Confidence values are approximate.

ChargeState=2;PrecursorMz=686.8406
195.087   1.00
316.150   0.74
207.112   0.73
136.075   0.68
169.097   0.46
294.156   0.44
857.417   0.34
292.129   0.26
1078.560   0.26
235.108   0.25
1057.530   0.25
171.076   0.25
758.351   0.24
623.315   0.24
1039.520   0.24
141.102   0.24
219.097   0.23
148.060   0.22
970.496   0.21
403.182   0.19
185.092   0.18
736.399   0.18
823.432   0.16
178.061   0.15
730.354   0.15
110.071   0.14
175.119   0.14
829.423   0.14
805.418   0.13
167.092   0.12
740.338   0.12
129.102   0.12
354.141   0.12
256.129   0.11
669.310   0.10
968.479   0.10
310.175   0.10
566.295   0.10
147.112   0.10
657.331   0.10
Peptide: AYGIESHVLSPAE 99%
Molecular formula: C61H93N15O21; Precursor mass error: -0.3 ppm; Bonds covered: 8 of 12; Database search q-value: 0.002; From protein: Sarcosine dehydrogenase, mitochondrial (Sardh, Q99LB7); Residues: 175-187; Species: Mus musculus; Precursor neutral mass: 1371.667 Da; Peptide ends: one end was not made by the enzyme; Order taken from the database: A1-Y2, I4-H7
Matched peaks: [(148.060, "y1"), (219.097, "y2"), (316.150, "y3"), (403.182, "y4"), (235.108, "b2"), (292.129, "b3"), (758.351, "b7"), (857.417, "b8"), (970.496, "b9"), (1057.530, "b10"), (740.338, "b7-H2O"), (1039.520, "b10-H2O"), (207.112, "a2"), (730.354, "a7"), (829.423, "a8"), (141.102, "internal PA-CO"), (169.097, "internal PA"), (185.092, "internal SP"), (256.129, "internal SPA"), (354.141, "internal ESH"), (110.071, "H immonium"), (136.075, "Y immonium")]

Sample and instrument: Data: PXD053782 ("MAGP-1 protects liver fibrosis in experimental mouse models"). Source species: Mus musculus. Digestion of the proteins employed trypsin. Setup: LTQ Orbitrap Elite, HCD.